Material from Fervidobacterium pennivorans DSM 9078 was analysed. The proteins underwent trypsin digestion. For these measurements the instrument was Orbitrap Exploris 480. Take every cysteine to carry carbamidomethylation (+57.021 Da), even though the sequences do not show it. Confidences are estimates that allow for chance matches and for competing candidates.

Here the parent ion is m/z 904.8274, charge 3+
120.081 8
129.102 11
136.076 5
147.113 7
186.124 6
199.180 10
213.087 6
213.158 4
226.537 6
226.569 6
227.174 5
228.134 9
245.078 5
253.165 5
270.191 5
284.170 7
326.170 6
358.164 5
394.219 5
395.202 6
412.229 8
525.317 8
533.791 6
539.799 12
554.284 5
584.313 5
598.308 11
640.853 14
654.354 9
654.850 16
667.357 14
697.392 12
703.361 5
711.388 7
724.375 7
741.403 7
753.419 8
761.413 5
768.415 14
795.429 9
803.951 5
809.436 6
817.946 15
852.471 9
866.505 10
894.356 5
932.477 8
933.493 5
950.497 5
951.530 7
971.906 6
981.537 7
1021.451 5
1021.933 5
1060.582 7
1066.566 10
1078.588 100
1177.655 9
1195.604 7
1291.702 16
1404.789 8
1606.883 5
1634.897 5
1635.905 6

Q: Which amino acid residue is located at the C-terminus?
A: That is lysine (K).

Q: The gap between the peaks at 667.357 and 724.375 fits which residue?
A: Between the peaks lies a gap of 57.018, matching glycine (G), for which the residue mass is 57.021.

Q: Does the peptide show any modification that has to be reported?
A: No reportable modification.

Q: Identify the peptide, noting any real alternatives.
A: IRYSFGKVDEILNVPDLVEIQHK [99%]

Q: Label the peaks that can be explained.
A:
y1+	147.113
y2+	284.170
y3+	412.229
y4+	525.317
y5+	654.354
y6+	753.419
y7+	866.505
y8+	981.537
y9+	1078.588
y9++	539.799
y10+	1177.655
y11+	1291.702
y12+	1404.789
b2+	270.191
b5+	667.357
b6+	724.375
b7+	852.471
b8+	951.530
b9+	1066.566
b9++	533.791
b10+	1195.604
b10++	598.308
b11++	654.850
b12++	711.388
b13++	768.415
b14+	1634.897
b14++	817.946
y1-H2O+	129.102
y3-H2O+	394.219
y3-NH3+	395.202
y9-H2O+	1060.582
b2-NH3+	253.165
b14-NH3++	809.436
a14+	1606.883
internal-GK	186.124
internal-IL-CO	199.180
internal-PD	213.087
internal-LV	213.158
internal-IL	227.174
internal-LN	228.134
internal-DE	245.078
internal-PDL	326.170
internal-PDLVE	554.284
imm F	120.081
imm Y	136.076
b14+ M+1	1635.905

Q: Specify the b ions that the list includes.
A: b2, b5, b6, b7, b8, b9, b10, b11, b12, b13 and b14.

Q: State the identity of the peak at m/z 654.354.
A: The m/z 654.354 peak is y5+, meaning the last 5 residues (EIQHK), charge 1+.

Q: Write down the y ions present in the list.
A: y1, y2, y3, y4, y5, y6, y7, y8, y9, y10, y11 and y12.